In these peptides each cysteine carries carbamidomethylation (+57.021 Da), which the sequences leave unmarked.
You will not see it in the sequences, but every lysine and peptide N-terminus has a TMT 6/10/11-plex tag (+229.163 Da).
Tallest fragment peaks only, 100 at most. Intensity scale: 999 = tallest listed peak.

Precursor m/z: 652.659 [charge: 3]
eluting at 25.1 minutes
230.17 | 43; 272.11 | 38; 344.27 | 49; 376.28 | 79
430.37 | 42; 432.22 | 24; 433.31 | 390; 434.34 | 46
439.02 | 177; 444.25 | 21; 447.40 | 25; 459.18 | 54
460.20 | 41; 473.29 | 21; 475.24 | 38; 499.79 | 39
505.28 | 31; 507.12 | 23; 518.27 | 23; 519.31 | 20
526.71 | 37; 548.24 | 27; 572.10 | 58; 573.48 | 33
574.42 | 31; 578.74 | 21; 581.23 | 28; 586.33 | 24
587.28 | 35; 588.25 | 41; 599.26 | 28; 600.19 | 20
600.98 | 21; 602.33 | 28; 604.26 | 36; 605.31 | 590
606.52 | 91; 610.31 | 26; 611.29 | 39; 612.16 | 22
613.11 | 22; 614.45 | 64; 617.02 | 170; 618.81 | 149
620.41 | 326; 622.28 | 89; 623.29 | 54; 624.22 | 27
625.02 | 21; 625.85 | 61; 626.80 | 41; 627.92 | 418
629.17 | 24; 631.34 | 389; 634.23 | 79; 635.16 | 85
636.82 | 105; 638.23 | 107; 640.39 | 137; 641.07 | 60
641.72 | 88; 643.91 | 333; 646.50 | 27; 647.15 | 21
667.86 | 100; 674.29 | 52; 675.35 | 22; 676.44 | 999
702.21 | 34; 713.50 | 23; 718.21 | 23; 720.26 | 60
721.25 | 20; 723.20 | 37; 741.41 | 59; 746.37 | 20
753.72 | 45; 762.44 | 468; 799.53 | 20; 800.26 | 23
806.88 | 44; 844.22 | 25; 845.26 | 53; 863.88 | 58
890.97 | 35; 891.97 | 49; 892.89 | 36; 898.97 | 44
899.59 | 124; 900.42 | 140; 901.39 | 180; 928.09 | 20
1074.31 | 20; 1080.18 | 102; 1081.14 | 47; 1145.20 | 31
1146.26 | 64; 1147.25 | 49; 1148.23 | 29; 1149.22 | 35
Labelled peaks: b1 at 344.27, y1 at 376.28, y2 at 433.31, y2 iso1 at 434.34, y6²⁺ at 439.02, b2 at 475.24, y3 at 548.24, y4-H2O at 587.28, y4-NH3 at 588.25, b3-H2O at 604.26, y4 at 605.31, b8²⁺ at 618.81, b3 at 622.28, b9²⁺ at 676.44, y5 at 720.26, y5 iso1 at 721.25, y11²⁺ at 741.41, b11²⁺ at 762.44, y12²⁺ at 806.88
Likeliest peptide: NMFTNQDRN[Deamidated]GDGK
Match probability: 99%
Elemental formula: C75[13C]8H132N22[15N]2O28S; Monoisotopic mass: 1954.9573 Da; Matched intensity: 40%; Bonds covered: 9 of 12; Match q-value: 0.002; Observed mass: 1954.955 Da; Residues whose order the peaks leave open: T4-D7

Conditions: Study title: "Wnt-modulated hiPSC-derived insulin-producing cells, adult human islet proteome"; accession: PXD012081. The sample derives from Homo sapiens. Protein digestion was performed with trypsin. Acquisition details: instrument Orbitrap Fusion, fragmentation CID. Fragments were measured at unit resolution, so match them within 0.5 m/z.